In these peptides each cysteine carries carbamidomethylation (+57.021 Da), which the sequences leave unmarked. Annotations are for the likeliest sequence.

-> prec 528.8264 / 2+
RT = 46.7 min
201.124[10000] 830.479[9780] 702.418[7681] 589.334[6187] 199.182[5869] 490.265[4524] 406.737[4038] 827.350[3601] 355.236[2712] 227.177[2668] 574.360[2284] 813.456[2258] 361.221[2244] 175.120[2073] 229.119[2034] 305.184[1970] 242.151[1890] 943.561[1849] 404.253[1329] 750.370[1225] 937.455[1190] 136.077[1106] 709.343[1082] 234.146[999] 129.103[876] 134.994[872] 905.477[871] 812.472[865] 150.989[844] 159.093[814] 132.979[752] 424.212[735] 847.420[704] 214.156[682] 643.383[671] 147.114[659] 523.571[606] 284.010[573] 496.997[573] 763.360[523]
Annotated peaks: 175.120 (y1), 199.182 (a2), 201.124 (int(VE-28)), 214.156 (int(LQ-28)), 227.177 (b2), 229.119 (int(VE)), 242.151 (int(LQ)), 355.236 (b3), 361.221 (y3), 406.737 (y7-18^2), 490.265 (y4), 589.334 (y5), 702.418 (y6), 812.472 (y7-18), 813.456 (y7-17), 830.479 (y7), 943.561 (y8)
Sequence: ILQLVESVR (0.99)
Formula: C47H85N13O14
Mass error: +4.1 ppm
Share of listed intensity explained: 73%
Backbone bonds with an ion: 7 of 8
Protein: Ribonuclease inhibitor (RNH1, P13489)
Protein positions: 415-423
Taxon: Homo sapiens
Neutral mass: 1055.638 Da
Order not shown by the fragments: S7-V8

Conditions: Species of origin: Homo sapiens. Fragment ions were generated by HCD.